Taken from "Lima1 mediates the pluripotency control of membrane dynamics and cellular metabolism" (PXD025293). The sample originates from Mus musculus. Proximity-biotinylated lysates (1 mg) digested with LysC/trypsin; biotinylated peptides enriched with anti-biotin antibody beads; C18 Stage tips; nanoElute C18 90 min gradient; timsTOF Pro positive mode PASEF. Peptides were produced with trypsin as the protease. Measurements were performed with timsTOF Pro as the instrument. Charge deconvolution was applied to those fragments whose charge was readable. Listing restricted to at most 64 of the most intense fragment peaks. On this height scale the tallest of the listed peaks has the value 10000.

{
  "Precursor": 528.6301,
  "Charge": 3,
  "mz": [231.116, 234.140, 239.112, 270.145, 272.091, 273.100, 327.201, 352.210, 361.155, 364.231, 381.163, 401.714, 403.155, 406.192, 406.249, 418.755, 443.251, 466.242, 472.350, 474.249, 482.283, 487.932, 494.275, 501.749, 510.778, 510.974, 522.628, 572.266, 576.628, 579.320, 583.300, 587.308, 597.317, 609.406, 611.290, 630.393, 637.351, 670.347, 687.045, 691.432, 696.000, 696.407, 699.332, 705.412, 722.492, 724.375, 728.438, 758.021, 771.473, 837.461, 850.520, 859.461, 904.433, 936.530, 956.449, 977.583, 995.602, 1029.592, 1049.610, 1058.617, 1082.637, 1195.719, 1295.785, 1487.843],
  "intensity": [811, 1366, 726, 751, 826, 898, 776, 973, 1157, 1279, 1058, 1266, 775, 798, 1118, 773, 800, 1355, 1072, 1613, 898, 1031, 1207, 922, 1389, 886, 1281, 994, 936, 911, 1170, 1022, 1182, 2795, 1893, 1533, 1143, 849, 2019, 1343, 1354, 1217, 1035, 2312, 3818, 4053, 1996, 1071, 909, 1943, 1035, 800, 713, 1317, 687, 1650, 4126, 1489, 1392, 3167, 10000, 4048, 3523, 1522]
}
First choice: SSDVLSC[Carbamidomethyl]ILHLLVK
Confidence: almost certain
Could also be: n/a
PTMs: carbamidomethylation on C7; Formula: C70H122N18O21S; Mass error: -4.3 ppm; Share of listed intensity explained: 33%; Backbone bonds with an ion: 7 of 13; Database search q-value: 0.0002; Precursor neutral mass: 1582.868 Da; Order not shown by the fragments: D3-V4, C7-I8, L11-K14
Assigned peaks:
- LSC[Carbamidomethyl] internal, 361.155
- ILH internal, 364.231
- y4, 472.350
- p-H2O+++, 522.628
- y5, 609.406
- y12-H2O++, 696.407
- y12++, 705.412
- y6, 722.492
- y8, 995.602
- y9, 1082.637
- y10, 1195.719